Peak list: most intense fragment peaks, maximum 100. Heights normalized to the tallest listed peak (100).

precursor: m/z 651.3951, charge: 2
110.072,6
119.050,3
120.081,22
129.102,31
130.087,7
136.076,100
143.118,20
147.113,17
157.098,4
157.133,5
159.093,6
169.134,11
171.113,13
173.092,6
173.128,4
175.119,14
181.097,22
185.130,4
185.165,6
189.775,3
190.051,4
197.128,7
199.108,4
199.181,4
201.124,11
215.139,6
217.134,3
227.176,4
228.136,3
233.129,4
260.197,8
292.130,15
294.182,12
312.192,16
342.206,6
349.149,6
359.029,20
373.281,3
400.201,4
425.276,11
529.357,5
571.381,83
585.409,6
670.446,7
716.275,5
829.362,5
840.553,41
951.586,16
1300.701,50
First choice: GIYQGLVPTILK (99%)
Modifications: none | Molecular formula: C62H104N14O16 | Calculated mass: 1300.7755 Da | Explained intensity: 69% | Backbone bonds with an ion: 7 of 11 | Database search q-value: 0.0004 | Protein's organism: Apis mellifera | Measured neutral mass: 1300.776 Da
Assigned peaks: y1 147.113, y2 260.197, y3 373.281, y5 571.381, y6 670.446, y8 840.553, b2 171.113, y1-H2O 129.102, y1-NH3 130.087, y9-NH3 951.586, a2 143.118, internal-VP-CO 169.134, internal-PT-H2O 181.097, internal-VP 197.128, internal-PT 199.108, internal-IL-CO 199.181, internal-TI 215.139, internal-IL 227.176, internal-YQ 292.130, internal-PTI-H2O 294.182, internal-PTI 312.192, internal-YQG 349.149, internal-PTIL 425.276, imm(Y) 136.076

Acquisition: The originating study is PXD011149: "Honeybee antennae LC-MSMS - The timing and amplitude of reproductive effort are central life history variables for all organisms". Origin (species): Apis mellifera. Nurse bee antennae homogenized in liquid nitrogen, urea/thiourea/CHAPS lysis, trypsin digestion, high pH reversed-phase fractionation into 7 fractions; nano-LC-MS/MS on Q Exactive HF with EASY-nLC 1200; label-free quantification in PEAKS. The enzyme used for digestion was trypsin.